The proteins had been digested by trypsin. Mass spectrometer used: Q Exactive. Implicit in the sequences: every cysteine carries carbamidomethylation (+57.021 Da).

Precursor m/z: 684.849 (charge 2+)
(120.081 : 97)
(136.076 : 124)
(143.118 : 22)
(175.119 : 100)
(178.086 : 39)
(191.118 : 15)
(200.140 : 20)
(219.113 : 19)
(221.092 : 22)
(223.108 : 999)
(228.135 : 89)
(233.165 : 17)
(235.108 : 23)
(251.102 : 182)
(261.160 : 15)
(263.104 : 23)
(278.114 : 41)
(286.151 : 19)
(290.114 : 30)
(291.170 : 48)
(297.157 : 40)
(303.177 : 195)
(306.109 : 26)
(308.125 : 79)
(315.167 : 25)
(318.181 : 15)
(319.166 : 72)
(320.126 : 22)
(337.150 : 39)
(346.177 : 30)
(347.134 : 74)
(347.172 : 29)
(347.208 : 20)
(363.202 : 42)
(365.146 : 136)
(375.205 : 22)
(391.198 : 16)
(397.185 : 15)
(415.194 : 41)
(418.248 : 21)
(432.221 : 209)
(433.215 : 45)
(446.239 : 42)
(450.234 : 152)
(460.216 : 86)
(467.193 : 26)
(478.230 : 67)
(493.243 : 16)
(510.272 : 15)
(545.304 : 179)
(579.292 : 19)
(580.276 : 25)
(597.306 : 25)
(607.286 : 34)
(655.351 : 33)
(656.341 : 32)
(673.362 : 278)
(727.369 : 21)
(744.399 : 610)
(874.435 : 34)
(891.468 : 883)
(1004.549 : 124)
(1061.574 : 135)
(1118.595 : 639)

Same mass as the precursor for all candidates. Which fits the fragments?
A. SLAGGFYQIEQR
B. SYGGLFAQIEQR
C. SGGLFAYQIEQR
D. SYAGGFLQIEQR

Answer: B (SYGGLFAQIEQR). The b and y ions that match come to 5 for A, 15 for B, 6 for C and 7 for D.

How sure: 99%
Marked peaks:
imm F: 120.081
imm Y: 136.076
y1: 175.119
int(FA-CO): 191.118
int(FA): 219.113
int(YG): 221.092
a2: 223.108
int(GGL): 228.135
int(LF-CO): 233.165
b2: 251.102
int(LF): 261.160
int(YGG): 278.114
y2-NH3: 286.151
b3-H2O: 290.114
y2: 303.177
b3: 308.125
int(GLF): 318.181
a4: 337.150
b4-H2O: 347.134
int(FAQ): 347.172
b4: 365.146
int(GGLF): 375.205
int(YGGL): 391.198
y3-NH3: 415.194
y3: 432.221
y7++: 446.239
a5: 450.234
b5-H2O: 460.216
b5: 478.230
y4: 545.304
b6-H2O: 607.286
y5-H2O: 655.351
y5-NH3: 656.341
y5: 673.362
y6-NH3: 727.369
y6: 744.399
y7-NH3: 874.435
y7: 891.468
y8: 1004.549
y9: 1061.574
y10: 1118.595